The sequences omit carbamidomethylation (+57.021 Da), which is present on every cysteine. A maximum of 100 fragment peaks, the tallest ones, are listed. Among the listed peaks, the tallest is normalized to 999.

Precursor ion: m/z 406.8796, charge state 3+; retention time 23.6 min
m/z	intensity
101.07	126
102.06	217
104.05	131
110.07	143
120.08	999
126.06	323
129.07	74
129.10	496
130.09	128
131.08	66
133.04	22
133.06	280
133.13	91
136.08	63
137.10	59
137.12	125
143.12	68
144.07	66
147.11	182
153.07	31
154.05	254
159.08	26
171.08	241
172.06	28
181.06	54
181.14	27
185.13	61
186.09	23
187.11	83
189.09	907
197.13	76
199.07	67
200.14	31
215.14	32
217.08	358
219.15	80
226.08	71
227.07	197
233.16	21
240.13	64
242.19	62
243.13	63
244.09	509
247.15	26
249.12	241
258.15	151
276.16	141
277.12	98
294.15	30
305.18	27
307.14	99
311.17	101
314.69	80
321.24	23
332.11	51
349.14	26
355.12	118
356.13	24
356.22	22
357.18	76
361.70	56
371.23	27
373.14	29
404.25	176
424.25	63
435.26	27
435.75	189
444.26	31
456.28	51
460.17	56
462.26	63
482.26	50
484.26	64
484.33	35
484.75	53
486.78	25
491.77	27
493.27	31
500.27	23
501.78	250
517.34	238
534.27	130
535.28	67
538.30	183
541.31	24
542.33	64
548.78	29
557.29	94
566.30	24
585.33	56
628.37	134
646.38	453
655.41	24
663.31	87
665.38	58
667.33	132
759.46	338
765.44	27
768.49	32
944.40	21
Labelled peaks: 101.07 = immonium Q, 102.06 = immonium E, 129.10 = y1-H2O, 130.09 = y1-NH3, 147.11 = y1, 189.09 = a2, 199.07 = b2-H2O, 217.08 = b2, 258.15 = y2-H2O, 276.16 = y2, 314.69 = y5-H2O^2, 332.11 = b3, 355.12 = internal EDQ-H2O, 356.22 = internal IEL, 357.18 = internal DQI, 371.23 = y6-H2O^2, 373.14 = internal EDQ, 404.25 = y3, 435.26 = y7-H2O^2, 435.75 = y7-NH3^2, 444.26 = y7^2, 460.17 = b4, 493.27 = y8-NH3^2, 500.27 = internal ELKE, 501.78 = y8^2, 517.34 = y4, 557.29 = y9-H2O^2, 566.30 = y9^2, 628.37 = y5-H2O, 646.38 = y5, 759.46 = y6
Best match: SEDQIELKEK - confident, 99%
PTMs: none
Calculated mass: 1217.6139 Da
Matched intensity: 44%
Cleavages seen: 9 of 9
Source protein: Regulation of nuclear pre-mRNA domain-containing protein 2 (RPRD2, Q5VT52)
Position in protein: 203-212
Organism: Homo sapiens
Measured neutral mass: 1217.617 Da
Order not fixed by the main ion series: none

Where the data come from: This one is from Homo sapiens. Recorded for this sample: extract: whole proteome; method: triplex SILAC (light/medium/heavy), basic reversed-phase fractionation, Q Exactive; silac mix: light DMSO, medium lenalidomide 1 uM, heavy lenalidomide 10 uM; fraction: 04. The sample was digested using trypsin. Spectra were acquired by HCD fragmentation.